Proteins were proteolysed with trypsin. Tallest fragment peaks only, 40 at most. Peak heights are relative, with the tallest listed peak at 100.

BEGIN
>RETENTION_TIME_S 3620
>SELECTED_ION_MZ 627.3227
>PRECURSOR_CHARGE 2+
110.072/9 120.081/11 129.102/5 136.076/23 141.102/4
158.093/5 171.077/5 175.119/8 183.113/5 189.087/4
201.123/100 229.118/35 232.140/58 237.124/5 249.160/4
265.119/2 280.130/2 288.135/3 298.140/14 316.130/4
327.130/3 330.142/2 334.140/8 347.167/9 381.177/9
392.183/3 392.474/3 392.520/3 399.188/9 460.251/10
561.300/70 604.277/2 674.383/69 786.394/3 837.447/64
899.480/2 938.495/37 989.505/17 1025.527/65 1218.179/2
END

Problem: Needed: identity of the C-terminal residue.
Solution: The residue is arginine (R).

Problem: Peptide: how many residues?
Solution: Number of residues: 11.

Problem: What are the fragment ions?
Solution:
- imm(Y), 136.076
- y1-NH3, 158.093
- int(ST-H2O), 171.077
- y1, 175.119
- int(ST), 189.087
- a2, 201.123
- b2, 229.118
- y2, 232.140
- int(TY-CO), 237.124
- int(TY), 265.119
- b3-H2O, 298.140
- y3-NH3, 330.142
- y3, 347.167
- b4-H2O, 399.188
- y4, 460.251
- y5, 561.300
- y6, 674.383
- y7, 837.447
- y8, 938.495
- y9, 1025.527

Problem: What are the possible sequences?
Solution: DLSTYITLDGR (99%)

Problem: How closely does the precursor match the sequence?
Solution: By calculation the m/z is 627.3222, which means an error of +0.7 ppm.

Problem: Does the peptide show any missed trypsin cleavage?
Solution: Count: 0.

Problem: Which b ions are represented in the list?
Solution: b2.